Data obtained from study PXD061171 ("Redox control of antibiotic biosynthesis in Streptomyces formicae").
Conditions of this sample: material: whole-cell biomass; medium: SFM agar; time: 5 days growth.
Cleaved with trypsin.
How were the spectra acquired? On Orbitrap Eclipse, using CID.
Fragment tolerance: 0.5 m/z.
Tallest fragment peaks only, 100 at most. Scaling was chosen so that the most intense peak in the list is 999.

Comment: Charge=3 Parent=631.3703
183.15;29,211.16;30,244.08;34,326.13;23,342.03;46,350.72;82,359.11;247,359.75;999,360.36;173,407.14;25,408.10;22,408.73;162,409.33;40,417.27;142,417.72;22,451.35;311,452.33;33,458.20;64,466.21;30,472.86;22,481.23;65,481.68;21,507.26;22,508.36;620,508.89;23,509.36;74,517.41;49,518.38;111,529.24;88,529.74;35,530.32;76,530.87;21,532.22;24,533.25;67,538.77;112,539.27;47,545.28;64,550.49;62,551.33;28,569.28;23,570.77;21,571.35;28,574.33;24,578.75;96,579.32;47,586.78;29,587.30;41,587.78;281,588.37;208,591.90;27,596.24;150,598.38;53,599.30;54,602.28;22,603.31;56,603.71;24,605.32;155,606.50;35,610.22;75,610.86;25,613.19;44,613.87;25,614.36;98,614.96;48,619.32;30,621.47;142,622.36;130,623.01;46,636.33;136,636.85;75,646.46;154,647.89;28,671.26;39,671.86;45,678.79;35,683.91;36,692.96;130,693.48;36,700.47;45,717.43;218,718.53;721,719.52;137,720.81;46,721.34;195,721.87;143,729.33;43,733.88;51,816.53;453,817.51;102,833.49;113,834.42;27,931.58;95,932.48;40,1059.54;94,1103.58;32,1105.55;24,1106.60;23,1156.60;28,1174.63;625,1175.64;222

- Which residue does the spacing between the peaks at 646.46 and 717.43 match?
  The residue mass of alanine (A) is 71.04, which matches the gap of 70.97.

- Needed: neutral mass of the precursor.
  That works out to 1891.089 Da: (m/z − 1.00728) × 3.

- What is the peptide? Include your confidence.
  {"[+304.2071]-EVIAVDQDPLGK[+304.2071]": "99%"}

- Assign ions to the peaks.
  359.75 = y4²⁺; 417.27 = y5²⁺; 451.35 = y1; 452.33 = y1 iso1; 508.36 = y2; 533.25 = b2; 538.77 = y7²⁺; 587.78 = b8²⁺; 621.47 = y3; 636.33 = b9²⁺; 646.46 = b3; 692.96 = b10²⁺; 717.43 = b4; 718.53 = y4; 719.52 = y4 iso1; 721.87 = b11²⁺; 816.53 = b5; 817.51 = b5 iso1; 833.49 = y5; 834.42 = y5 iso1; 931.58 = b6; 932.48 = b6 iso1; 1059.54 = b7 or y7-NH3; 1156.60 = b8-H2O; 1174.63 = b8